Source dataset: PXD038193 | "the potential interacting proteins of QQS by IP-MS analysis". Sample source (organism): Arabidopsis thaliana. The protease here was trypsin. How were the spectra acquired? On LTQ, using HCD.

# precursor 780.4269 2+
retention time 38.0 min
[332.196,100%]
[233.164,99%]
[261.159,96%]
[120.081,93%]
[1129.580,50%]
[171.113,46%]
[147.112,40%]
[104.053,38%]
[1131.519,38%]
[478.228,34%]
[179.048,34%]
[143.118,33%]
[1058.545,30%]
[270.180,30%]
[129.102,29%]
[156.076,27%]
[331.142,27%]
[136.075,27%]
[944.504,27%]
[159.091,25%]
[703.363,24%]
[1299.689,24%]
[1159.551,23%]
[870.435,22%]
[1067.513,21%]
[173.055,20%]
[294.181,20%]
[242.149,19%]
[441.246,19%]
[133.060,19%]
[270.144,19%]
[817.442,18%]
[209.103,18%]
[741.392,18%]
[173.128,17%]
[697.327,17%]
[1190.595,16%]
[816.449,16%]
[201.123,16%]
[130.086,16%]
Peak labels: 120.081 imm F, 129.102 y1-H2O+, 130.086 y1-NH3+, 143.118 internal AV-CO, 147.112 y1+, 171.113 internal AV, 233.164 a2+, 242.149 internal AVA, 261.159 b2+, 332.196 b3+, 703.363 y6+, 816.449 y7+, 944.504 y9+, 1058.545 y10+, 1129.580 y11+, 1299.689 y13+
Top hit: FIAVANGAINEDVVK (confidence 0.99)
Modifications: none
Precursor error: +2.4 ppm
Explained intensity: 57%
Cleavages seen: 8 of 14
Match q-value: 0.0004
Termini: one end was not made by the enzyme